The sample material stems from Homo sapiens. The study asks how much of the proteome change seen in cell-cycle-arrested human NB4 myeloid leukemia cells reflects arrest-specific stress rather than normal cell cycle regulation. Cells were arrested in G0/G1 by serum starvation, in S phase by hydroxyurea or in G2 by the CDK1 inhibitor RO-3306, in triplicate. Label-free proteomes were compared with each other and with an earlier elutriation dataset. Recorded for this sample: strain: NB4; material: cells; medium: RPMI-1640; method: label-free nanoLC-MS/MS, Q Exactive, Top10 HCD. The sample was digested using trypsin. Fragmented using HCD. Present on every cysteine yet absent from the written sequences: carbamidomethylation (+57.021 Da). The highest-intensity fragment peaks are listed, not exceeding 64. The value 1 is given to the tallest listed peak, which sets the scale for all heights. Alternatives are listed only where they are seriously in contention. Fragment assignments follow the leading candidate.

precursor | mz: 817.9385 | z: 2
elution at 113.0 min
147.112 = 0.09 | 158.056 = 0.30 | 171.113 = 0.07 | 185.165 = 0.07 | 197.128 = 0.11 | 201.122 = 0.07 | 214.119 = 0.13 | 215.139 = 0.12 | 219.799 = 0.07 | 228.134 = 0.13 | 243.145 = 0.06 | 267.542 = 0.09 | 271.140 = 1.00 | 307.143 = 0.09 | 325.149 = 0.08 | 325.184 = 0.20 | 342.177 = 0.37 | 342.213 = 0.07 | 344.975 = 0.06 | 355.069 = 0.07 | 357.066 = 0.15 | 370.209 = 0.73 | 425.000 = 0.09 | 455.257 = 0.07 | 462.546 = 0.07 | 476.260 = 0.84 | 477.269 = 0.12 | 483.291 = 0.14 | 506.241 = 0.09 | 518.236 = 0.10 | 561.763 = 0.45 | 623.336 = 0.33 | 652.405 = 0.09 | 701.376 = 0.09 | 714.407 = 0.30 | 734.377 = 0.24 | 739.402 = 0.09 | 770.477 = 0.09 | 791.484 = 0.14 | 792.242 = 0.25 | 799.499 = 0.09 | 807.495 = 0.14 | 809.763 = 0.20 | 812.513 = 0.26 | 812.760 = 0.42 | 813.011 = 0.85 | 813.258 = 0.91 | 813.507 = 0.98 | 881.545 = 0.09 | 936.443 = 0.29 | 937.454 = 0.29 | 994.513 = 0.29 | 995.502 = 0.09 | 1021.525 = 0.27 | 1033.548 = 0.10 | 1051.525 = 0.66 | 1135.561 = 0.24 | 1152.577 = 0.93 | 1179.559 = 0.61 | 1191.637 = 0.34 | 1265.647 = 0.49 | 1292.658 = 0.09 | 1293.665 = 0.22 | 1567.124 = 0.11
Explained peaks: y4 at 476.260 | y5 +F at 623.336 | y9 at 994.513 | y10 +G at 1051.525 | y11 +T at 1152.577 | y12 +L at 1265.647 | y14^2+ +IV at 739.402 | b1 +[+43.0058]-N at 158.056 | b2 +I at 271.140 | b3 +V at 370.209 | b4 +L at 483.291 | y11-17 at 1135.561 | b10-17 at 995.502 | a2 at 243.145 | a3 at 342.213
Interpretation: [+43.0058]-NIVLTGGNSLFPGFR
Estimated probability: 0.99
Mods: carbamylation on the N-terminus
Molecular formula: C74H115N21O21
Calculated mass: 1633.8576 Da
Mass error: +2.9 ppm
Explained intensity: 38%
Bond coverage: 8 of 14
Organism: Homo sapiens
Neutral mass: 1633.862 Da
Order not shown by the fragments: G7-L10, P12-R15